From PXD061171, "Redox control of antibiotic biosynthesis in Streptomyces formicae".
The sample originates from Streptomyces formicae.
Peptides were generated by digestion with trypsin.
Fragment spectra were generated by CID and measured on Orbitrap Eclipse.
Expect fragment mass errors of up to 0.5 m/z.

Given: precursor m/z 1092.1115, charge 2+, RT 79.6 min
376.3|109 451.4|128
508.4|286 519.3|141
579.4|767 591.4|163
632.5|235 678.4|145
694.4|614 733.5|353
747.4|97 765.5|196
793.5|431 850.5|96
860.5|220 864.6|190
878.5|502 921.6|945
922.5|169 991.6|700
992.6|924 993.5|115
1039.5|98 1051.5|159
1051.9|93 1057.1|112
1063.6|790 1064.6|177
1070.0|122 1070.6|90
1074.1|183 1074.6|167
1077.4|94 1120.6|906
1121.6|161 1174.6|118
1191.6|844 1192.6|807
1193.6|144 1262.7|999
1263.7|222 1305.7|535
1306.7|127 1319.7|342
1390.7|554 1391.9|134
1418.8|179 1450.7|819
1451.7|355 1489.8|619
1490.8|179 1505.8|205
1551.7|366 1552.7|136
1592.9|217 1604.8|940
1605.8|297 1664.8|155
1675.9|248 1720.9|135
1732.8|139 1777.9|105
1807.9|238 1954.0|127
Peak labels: 376.3 b1; 451.4 y1; 508.4 y2; 579.4 y3; 591.4 b4; 678.4 b5; 694.4 y4; 747.4 b6-18; 765.5 b6; 793.5 y5; 850.5 a7; 860.5 b7-18; 864.6 y6; 878.5 b7; 921.6 y7; 922.5 y7 isotope; 991.6 b8; 992.6 y8; 993.5 y8 isotope; 1063.6 y9; 1064.6 y9 isotope; 1120.6 b9; 1121.6 b9 isotope; 1174.6 y10-18; 1191.6 b10; 1192.6 y10; 1193.6 y10 isotope; 1262.7 b11; 1263.7 b11 isotope; 1305.7 y11; 1306.7 y11 isotope; 1319.7 b12; 1390.7 b13; 1391.9 b13 isotope; 1418.8 y12; 1489.8 b14; 1490.8 b14 isotope; 1505.8 y13; 1592.9 y14; 1604.8 b15; 1605.8 b15 isotope; 1675.9 b16; 1720.9 y16; 1732.8 b17; 1807.9 y17
Best match: (+304.21)-ASGASSLLEAAGAVDAGK(+304.21) - 0.99
PTMs: a TMTpro tag on the N-terminus and a TMTpro tag on K18; Molecular formula: C81[13C]14H161N21[15N]4O32; Calculated monoisotopic mass: 2182.2091 Da; Precursor mass error: -0.3 ppm; Share of listed intensity explained: 81%; Cleavages seen: 16 of 17; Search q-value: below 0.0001; Order not shown by the fragments: G3-A4